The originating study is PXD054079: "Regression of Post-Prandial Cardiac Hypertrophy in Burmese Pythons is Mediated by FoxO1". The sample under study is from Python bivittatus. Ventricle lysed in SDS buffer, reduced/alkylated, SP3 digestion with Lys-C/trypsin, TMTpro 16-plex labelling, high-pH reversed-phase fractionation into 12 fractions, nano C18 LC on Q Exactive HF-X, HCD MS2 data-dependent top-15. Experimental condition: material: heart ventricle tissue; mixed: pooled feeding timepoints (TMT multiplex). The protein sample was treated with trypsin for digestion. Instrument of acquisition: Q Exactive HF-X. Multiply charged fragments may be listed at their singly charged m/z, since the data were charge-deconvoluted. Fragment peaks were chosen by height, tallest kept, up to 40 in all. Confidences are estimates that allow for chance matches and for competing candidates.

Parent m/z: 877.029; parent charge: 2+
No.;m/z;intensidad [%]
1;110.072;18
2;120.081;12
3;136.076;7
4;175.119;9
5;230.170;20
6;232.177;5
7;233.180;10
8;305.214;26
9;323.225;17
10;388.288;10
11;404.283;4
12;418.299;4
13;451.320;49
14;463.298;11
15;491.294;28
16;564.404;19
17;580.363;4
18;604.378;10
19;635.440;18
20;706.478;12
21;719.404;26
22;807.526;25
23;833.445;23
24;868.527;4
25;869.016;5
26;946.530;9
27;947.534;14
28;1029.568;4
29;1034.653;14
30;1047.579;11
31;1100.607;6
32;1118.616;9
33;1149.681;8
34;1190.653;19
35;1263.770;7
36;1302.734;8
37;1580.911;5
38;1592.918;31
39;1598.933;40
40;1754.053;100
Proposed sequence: [+304.2071]-WIDNITAALK[+304.2071]
Certainty: very high
Modified residues: a TMTpro tag on the N-terminus and a TMTpro tag on K10
Intensity explained: 48%
Backbone bonds with an ion: 9 of 9
Source protein: Nibrin (NBN, A0A9F2RBR0)
Position in protein: 288-297
Organism: Python bivittatus
Observed mass: 1752.043 Da
Explained peaks: cleaved tag = 305.21, y1 = 451.32, a1 = 463.30, b1 = 491.29, y2 = 564.40, b2 = 604.38, y3 = 635.44, y4 = 706.48, b3 = 719.40, y5 = 807.53, b4 = 833.45, b5 = 946.53, b6-H2O = 1029.57, y7 = 1034.65, b6 = 1047.58, b7-H2O = 1100.61, b7 = 1118.62, y8 = 1149.68, b9 = 1302.73